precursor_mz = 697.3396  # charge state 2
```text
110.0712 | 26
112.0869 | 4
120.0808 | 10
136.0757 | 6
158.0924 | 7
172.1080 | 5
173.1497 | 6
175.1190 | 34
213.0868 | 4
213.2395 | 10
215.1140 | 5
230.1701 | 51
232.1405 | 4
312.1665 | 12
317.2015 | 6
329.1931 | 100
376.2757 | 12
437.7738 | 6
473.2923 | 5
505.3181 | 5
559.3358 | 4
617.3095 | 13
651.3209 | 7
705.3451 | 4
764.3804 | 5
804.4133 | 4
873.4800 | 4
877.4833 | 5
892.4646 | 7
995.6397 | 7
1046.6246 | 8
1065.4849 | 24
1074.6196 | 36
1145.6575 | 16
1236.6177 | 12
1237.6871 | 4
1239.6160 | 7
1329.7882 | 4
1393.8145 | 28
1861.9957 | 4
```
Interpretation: [+229.1629]-SNGEFWDPGR
Probability: 99%
Lower-ranked matches: none in contention
Mods: a TMT 6/10/11-plex tag on the N-terminus; Chemical formula: C59[13C]4H89N16[15N]O19; Monoisotopic mass: 1392.6625 Da; Error: +1.5 ppm; Source protein: CD109 antigen (CD109, Q6YHK3); Taxon: Homo sapiens; Observed mass: 1392.665 Da; Order not fixed by the main ion series: N2-E4, W6-D7
Peak labels:
imm R-NH3: 112.09
imm F: 120.08
y(1)-NH3+: 158.09
y(1)+: 175.12
internal-DP: 213.09
y(2)-NH3+: 215.11
whole tag: 230.17
y(2)+: 232.14
y(3)-NH3+: 312.17
b(1)+: 317.20
y(3)+: 329.19
b(4)+: 617.31
b(5)+: 764.38
b(7)+: 1065.48

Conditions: Sampled organism(s): Homo sapiens. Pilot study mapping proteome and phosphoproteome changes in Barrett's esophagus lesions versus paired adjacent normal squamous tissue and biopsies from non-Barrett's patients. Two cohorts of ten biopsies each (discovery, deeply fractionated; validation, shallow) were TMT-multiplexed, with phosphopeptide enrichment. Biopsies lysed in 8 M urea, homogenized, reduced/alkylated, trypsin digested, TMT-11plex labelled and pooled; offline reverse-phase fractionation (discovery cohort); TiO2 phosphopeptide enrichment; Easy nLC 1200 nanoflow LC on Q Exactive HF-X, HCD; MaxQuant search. Sample details: material: esophageal biopsy; multiplexed: Barrett's esophagus, paired adjacent normal and non-Barrett's control biopsies. The peptides come from proteins digested with trypsin. The instrument was Q Exactive HF-X. Fragment m/z values are singly charged equivalents where a charge could be assigned, and as recorded otherwise.